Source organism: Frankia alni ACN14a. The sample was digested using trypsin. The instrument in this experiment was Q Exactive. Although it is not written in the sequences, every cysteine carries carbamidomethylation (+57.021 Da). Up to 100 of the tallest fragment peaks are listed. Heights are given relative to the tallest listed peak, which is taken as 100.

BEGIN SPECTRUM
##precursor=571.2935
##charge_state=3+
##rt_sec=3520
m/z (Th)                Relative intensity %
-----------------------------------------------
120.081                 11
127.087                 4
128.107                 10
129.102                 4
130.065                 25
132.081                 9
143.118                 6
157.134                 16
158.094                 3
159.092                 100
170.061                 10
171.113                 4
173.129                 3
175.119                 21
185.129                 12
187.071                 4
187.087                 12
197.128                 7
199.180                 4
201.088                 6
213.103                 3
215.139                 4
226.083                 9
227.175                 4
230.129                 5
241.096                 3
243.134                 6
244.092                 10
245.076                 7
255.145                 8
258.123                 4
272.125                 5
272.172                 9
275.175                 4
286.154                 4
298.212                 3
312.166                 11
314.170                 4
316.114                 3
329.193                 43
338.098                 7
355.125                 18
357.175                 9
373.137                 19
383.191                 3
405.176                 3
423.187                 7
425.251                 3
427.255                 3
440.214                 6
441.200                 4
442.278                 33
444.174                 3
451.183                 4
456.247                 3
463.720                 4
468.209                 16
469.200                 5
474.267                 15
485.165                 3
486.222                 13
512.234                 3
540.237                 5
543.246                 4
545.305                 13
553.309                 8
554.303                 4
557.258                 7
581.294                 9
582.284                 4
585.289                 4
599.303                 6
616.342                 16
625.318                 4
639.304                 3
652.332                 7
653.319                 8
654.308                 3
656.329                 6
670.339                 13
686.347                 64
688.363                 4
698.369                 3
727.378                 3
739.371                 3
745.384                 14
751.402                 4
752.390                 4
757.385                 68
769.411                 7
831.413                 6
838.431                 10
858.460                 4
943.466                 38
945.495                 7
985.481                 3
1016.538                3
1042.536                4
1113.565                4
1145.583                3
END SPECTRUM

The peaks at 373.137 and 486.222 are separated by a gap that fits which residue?
The gap amounts to 113.085; the matching residue is leucine or isoleucine (L/I) at residue mass 113.084.

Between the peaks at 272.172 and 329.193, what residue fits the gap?
The distance between the peaks is 57.021, which fits the residue mass of glycine (G), 57.021.

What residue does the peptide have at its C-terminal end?
Arginine [R].

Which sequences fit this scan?
#1 ENEIIAVWADELGPR (0.99)

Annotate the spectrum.
143.118 [internal AV-CO], 158.094 [y1-NH3], 159.092 [imm(W)], 171.113 [internal AV], 175.119 [y1], 187.071 [internal AD], 199.180 [internal II-CO], 215.139 [internal EI-CO], 226.083 [b2-H2O], 227.175 [internal II], 230.129 [internal WA-CO], 243.134 [internal EI], 244.092 [b2], 245.076 [internal DE], 255.145 [y2-NH3], 258.123 [internal WA], 272.172 [y2], 286.154 [internal VW], 298.212 [internal IIA], 312.166 [y3-NH3], 316.114 [internal ADE], 329.193 [y3], 355.125 [b3-H2O], 357.175 [internal NEI], 373.137 [b3], 425.251 [y4-NH3], 427.255 [internal EIIA], 442.278 [y4], 463.720 [y8-NH3++], 468.209 [b4-H2O], 486.222 [b4], 553.309 [y5-H2O], 581.294 [b5-H2O], 599.303 [b5], 652.332 [b6-H2O], 653.319 [b6-NH3], 670.339 [b6], 686.347 [y6], 739.371 [y7-H2O], 751.402 [b7-H2O], 752.390 [b7-NH3], 757.385 [y7], 769.411 [b7], 943.466 [y8], 1042.536 [y9], 1113.565 [y10]
Looks chimeric with: AIAEALEASLEAAGLER, 3+, precursor 571.97. Ions: 185.129 [b2], 456.247 [b5], 474.267 [y4], 545.305 [y5], 616.342 [y6], 698.369 [b7], 745.384 [y7], 945.495 [y9], 1016.538 [y10], 1145.583 [y11]